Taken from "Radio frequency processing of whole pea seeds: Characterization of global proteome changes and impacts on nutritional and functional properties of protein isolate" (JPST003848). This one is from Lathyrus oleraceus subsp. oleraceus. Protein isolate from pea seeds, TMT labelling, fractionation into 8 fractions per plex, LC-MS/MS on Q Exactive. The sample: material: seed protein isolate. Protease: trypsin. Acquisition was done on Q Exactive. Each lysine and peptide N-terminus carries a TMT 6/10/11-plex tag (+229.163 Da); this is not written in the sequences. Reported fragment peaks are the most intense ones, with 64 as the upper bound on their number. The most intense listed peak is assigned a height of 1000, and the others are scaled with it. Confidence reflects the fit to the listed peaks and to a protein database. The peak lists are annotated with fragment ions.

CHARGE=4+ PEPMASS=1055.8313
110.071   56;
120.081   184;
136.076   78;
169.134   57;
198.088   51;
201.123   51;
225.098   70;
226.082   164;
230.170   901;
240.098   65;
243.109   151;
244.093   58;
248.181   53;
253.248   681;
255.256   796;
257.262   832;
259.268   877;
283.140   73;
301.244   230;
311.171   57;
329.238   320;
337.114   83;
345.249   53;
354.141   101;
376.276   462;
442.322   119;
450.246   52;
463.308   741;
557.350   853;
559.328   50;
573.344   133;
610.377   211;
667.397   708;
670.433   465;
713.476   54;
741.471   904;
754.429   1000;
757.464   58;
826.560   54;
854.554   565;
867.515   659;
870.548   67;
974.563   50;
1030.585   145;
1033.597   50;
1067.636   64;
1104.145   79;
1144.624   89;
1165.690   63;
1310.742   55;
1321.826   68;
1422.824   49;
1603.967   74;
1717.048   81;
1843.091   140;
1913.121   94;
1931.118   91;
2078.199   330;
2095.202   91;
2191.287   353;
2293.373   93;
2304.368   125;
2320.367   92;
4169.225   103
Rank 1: not identified
Observed mass: 4219.296 Da